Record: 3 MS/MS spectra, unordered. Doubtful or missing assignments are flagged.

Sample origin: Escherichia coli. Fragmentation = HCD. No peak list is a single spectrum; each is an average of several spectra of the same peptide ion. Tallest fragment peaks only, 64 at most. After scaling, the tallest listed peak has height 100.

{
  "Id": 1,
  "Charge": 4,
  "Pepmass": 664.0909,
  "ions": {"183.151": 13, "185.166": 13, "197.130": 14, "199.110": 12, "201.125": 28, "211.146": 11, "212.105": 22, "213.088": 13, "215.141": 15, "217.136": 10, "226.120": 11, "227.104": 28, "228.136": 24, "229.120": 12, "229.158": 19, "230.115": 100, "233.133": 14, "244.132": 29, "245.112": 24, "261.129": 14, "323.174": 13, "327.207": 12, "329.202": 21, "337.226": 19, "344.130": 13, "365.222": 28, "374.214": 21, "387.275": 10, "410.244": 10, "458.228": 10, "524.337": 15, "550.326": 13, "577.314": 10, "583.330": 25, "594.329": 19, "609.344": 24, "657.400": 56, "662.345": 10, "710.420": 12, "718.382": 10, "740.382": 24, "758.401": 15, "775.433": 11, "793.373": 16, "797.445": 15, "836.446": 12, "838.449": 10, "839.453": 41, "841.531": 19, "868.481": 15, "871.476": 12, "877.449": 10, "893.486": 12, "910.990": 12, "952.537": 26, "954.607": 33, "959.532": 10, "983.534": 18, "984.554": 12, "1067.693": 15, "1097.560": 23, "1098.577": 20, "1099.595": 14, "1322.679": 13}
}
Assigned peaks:
| m/z | ion |
|---|---|
| 387.275 | y3 +LVR |
| 524.337 | y4 +H |
| 710.420 | y5 +W |
| 797.445 | y6 +S |
| 868.481 | y7 +A |
| 983.534 | y8 +D |
| 1097.560 | y9 +N |
| 577.314 | b5 |
| 740.382 | b6 +Y |
| 839.453 | b7 +V |
| 952.537 | b8 +L |
| 793.373 | y13-NH3++ |
| 1098.577 | y9 13C |
| 1099.595 | y9 13C2 |
Candidate peptides:
#1 KFFPGYVLVQMVM[+15.9949]NDASWHLVR, 50%
#2 KFFPGYVLVQM[+15.9949]VMNDASWHLVR, 45%
The fragments leave the site open.

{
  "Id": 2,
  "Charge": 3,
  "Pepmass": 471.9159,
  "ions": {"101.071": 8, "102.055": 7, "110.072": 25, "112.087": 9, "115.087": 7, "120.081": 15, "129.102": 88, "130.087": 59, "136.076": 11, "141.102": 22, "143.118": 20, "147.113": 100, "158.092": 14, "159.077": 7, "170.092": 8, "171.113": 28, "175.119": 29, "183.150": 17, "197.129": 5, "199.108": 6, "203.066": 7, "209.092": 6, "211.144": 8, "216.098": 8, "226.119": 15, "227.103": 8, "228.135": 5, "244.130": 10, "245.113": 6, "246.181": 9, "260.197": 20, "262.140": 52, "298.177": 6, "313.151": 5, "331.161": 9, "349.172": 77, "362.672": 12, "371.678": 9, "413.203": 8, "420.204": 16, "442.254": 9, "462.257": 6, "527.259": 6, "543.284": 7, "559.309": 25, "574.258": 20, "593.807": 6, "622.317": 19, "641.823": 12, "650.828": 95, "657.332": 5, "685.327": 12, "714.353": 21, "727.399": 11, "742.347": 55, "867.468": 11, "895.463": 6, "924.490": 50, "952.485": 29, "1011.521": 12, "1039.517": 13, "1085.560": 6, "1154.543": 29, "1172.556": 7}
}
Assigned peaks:
| m/z | ion |
|---|---|
| 147.113 | y1 +K |
| 262.140 | y2 +D |
| 349.172 | y3 +S |
| 462.257 | y4 +I |
| 559.309 | y5 +P |
| 727.399 | y7 +PA |
| 442.254 | y8++ +R |
| 1085.560 | y10 +SD |
| 543.284 | y10++ |
| 593.807 | y11++ +T |
| 622.317 | y12++ +G |
| 650.828 | y13++ +G |
| 171.113 | b2 +IG |
| 228.135 | b3 +G |
| 952.485 | b10 |
| 129.102 | y1-H2O |
| 130.087 | y1-NH3 |
| 244.130 | y2-H2O |
| 245.113 | y2-NH3 |
| 331.161 | y3-H2O |
| 641.823 | y13-H2O++ |
| 143.118 | a2 |
| 924.490 | a10 |
| 159.077 | internal-GT |
| 183.150 | internal-PI-CO |
| 203.066 | internal-SD |
| 211.144 | internal-PI |
| 216.098 | internal-GGT |
| 298.177 | internal-PIS |
| 413.203 | internal-PISD |
| 112.087 | immonium R-NH3 |
Candidate peptides:
#1 IGGTSDRPAPISDK, 99%
Monoisotopic mass: 1412.7260 Da

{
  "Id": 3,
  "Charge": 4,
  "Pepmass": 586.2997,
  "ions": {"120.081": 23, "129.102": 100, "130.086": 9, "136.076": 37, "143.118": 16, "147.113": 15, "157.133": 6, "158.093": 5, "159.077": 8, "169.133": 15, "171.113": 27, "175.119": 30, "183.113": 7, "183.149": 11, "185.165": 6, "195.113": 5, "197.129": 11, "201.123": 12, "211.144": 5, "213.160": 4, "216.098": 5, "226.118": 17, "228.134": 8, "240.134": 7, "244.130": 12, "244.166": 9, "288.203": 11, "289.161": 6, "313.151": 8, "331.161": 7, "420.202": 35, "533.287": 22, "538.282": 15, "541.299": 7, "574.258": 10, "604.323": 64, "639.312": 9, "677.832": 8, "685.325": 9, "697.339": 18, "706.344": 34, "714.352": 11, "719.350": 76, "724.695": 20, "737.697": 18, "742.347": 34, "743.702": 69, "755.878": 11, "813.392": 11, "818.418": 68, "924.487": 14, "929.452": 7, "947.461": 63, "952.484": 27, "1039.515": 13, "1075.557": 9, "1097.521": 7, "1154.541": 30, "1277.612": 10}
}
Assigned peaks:
| m/z | ion |
|---|---|
| 175.119 | y1 +R |
| 289.161 | y2 +N |
| 420.202 | y3 +M |
| 533.287 | y4 +I |
| 604.323 | y5 +A |
| 719.350 | y6 +D |
| 818.418 | y7 +V |
| 947.461 | y8 +E |
| 1075.557 | y9 +K |
| 538.282 | y9++ |
| 1277.612 | y11 +SD |
| 639.312 | y11++ |
| 724.695 | y20+++ |
| 743.702 | y21+++ +G |
| 171.113 | b2 +IG |
| 228.134 | b3 +G |
| 952.484 | b10 |
| 158.093 | y1-NH3 |
| 929.452 | y8-H2O |
| 143.118 | a2 |
| 924.487 | a10 |
| 159.077 | internal-GT |
| 183.113 | internal-IS-H2O |
| 183.149 | internal-PI-CO |
| 201.123 | internal-IS |
| 211.144 | internal-PI |
| 216.098 | internal-GGT |
| 244.130 | internal-DK |
| 313.151 | internal-SDK-H2O |
| 331.161 | internal-SDK |
| 541.299 | internal-PISDK |
Candidate peptides:
#1 IGGTSDRPAPISDKEVDAIMNR, 99%
Monoisotopic mass: 2341.1696 Da